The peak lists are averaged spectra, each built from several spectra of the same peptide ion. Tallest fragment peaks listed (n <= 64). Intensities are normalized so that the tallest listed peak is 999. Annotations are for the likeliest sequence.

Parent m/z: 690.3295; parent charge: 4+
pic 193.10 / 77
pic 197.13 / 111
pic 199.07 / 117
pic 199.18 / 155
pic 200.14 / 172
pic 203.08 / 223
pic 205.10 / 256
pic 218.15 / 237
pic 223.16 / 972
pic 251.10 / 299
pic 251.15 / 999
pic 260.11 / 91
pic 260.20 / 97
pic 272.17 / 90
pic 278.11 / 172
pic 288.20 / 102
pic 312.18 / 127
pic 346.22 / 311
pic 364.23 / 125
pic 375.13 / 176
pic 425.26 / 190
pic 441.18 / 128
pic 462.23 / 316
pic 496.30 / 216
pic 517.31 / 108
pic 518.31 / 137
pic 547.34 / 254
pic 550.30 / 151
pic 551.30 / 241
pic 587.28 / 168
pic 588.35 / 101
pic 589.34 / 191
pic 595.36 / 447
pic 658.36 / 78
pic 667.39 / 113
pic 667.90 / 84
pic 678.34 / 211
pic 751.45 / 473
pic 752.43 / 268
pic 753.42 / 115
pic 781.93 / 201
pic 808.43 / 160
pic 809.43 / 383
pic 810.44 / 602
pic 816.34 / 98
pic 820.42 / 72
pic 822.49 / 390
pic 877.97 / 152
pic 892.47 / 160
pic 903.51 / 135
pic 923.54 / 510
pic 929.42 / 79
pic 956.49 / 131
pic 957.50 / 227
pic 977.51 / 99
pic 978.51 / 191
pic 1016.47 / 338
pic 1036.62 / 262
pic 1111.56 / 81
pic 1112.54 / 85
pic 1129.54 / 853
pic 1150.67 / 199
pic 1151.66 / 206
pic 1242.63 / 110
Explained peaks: y2 312.18 | y3 425.26 | y4 496.30 | y5 595.36 | y7 751.45 | y8 822.49 | y9 923.54 | y10 1036.62 | y11 1150.67 | b2 203.08 | internal MQD 375.13 | internal YYN 441.18 | y11 M+1 1151.66
Likeliest peptide: AMMQDAGFESVDYYNLTAGVVALHR (prob. 90%)
Monoisotopic mass: 2757.2891 Da | Protein match: Ubiquinone/menaquinone biosynthesis C-methyltransferase UbiE (ubiE, P0A887) | Position in protein: 223-247 | Protein's organism: Escherichia coli | Residues whose order the peaks leave open: A1-M2, M3-Y14, G19-V20, H24-R25

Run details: The specimen is from Escherichia coli. Fragment ions were generated by HCD.